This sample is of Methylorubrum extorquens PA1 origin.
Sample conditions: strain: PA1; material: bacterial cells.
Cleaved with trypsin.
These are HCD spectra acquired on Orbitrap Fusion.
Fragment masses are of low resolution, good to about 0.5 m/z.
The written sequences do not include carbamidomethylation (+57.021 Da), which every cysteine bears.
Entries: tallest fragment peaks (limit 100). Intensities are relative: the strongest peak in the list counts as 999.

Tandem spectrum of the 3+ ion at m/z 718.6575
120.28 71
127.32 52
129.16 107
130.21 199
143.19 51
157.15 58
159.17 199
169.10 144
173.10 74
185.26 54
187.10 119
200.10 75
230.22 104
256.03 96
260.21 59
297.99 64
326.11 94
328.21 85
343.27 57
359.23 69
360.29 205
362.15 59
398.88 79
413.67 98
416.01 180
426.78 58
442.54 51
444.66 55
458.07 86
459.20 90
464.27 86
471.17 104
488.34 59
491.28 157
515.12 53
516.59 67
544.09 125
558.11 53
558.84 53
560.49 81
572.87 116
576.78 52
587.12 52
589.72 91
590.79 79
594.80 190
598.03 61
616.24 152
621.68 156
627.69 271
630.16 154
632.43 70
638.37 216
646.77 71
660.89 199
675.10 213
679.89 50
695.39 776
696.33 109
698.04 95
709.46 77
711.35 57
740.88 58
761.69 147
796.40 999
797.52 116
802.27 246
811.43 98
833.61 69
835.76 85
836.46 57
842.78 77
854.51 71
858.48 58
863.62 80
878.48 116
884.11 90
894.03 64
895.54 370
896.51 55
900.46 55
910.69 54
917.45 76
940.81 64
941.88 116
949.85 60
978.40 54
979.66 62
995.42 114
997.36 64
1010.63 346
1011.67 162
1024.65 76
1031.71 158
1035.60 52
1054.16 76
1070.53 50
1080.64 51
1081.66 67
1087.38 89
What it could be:
1) GDDKEAWDNIDVTGFMGQR (prob. 99%)
PTMs: none; Formula: C91H136N26O33S; Precursor error: +1.1 ppm; Intensity explained: 42%; Protein: Inositol-3-phosphate synthase (BK022_13930, A0A1S1P4I2); Residues: 304-322; Taxon: Methylorubrum extorquens; Neutral mass: 2152.951 Da; Order not shown by the fragments: G1-D2, D3-A6, N9-I10, G17-R19
Assignments: 360.29: y3+, 491.28: y4+, 638.37: y5+, 695.39: y6+, 796.40: y7+, 895.54: y8+, 1010.63: y9+, 173.10: b2+, 616.24: b6+, 802.27: b7+, 917.45: b8+, 459.20: b8++, 572.87: b10++, 679.89: b12++, 157.15: y1-H2O+, 343.27: y3-NH3+, 878.48: y8-NH3+, 260.21: a3+, 120.28: imm F, 159.17: imm W, 696.33: y6+ isotope, 797.52: y7+ isotope, 896.51: y8+ isotope, 1011.67: y9+ isotope